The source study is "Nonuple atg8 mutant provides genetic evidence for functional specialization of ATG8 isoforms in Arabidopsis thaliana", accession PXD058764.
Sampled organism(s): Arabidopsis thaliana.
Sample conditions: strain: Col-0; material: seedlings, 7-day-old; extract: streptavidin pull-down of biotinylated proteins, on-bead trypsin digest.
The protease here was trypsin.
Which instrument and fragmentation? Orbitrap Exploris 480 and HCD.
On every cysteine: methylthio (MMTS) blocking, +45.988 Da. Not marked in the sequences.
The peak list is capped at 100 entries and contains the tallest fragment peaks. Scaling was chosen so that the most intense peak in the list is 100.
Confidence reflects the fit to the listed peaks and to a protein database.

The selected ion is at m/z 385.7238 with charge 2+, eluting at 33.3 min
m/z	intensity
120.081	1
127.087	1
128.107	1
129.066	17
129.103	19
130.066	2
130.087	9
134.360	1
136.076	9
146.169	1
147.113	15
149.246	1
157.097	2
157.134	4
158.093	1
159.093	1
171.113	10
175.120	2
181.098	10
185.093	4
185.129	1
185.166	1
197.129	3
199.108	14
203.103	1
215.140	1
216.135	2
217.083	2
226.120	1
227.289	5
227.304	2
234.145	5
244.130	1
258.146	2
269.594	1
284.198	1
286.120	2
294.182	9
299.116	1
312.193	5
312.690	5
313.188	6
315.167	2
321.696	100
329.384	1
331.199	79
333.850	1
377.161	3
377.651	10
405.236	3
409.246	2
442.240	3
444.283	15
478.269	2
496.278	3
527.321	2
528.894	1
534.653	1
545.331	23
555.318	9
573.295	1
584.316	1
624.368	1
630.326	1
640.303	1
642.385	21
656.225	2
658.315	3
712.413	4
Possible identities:
1. GAPTIPSK (prob. 0.99)
Mods: none
Molecular formula: C34H59N9O11
Calculated mass: 769.4334 Da
Error: -0.5 ppm
Share of listed intensity explained: 79%
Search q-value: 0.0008
Measured neutral mass: 769.433 Da
Ions assigned:
* 129.066 = b2+
* 129.103 = y1-H2O+
* 130.087 = y1-NH3+
* 147.113 = y1+
* 157.097 = PS-CO internal
* 171.113 = PT-CO internal
* 181.098 = PT-H2O internal
* 185.093 = PS internal
* 197.129 = TI-H2O internal
* 199.108 = PT internal
* 215.140 = TI internal
* 216.135 = y2-H2O+
* 226.120 = b3+
* 234.145 = y2+
* 294.182 = PTI-H2O internal
* 312.193 = PTI internal
* 312.690 = y6-H2O++
* 313.188 = y3-H2O+
* 321.696 = y6++
* 331.199 = y3+
* 409.246 = PTIP internal
* 444.283 = y4+
* 496.278 = PTIPS internal
* 527.321 = y5-H2O+
* 545.331 = y5+
* 624.368 = y6-H2O+
* 642.385 = y6+